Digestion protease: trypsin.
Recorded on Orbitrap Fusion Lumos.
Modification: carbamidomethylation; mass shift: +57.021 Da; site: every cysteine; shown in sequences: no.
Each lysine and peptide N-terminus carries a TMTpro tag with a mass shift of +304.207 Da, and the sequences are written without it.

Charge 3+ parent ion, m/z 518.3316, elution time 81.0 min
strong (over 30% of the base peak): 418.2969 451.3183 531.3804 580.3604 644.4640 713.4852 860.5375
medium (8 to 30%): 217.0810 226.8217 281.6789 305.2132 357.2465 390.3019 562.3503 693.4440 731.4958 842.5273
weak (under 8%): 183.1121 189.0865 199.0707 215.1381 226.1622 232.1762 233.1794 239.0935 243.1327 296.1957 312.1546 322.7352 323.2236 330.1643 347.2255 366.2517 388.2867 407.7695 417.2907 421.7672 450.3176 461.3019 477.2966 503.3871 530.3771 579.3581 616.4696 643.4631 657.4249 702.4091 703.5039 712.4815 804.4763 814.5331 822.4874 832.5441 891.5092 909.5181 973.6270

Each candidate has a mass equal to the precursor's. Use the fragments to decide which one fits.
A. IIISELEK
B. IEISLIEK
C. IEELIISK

A. The b and y ions that match come to 13 for A, 8 for B and 3 for C.

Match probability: 99%
Marked peaks: y1 +K = 451.32 | y1 2+ = 226.16 | y2 +E = 580.36 | y3 +L = 693.44 | y3 2+ = 347.23 | y4 +E = 822.49 | y5 +S = 909.52 | b1 +I = 418.30 | b2 +I = 531.38 | b3 +I = 644.46 | b4 +S = 731.50 | b5 +E = 860.54 | b6 +L = 973.63 | y2-H2O = 562.35 | y2-H2O 2+ = 281.68 | y4-H2O = 804.48 | y5-H2O = 891.51 | b4-H2O = 713.49 | b5-H2O = 842.53 | a1 = 390.30 | a2 = 503.39 | a3 = 616.47 | a4 = 703.50 | a5 = 832.54 | SE-CO internal = 189.09 | SE-H2O internal = 199.07 | EL-CO internal = 215.14 | SE internal = 217.08 | EL internal = 243.13 | ISE-H2O internal = 312.15 | ISE internal = 330.16 | cleaved tag = 305.21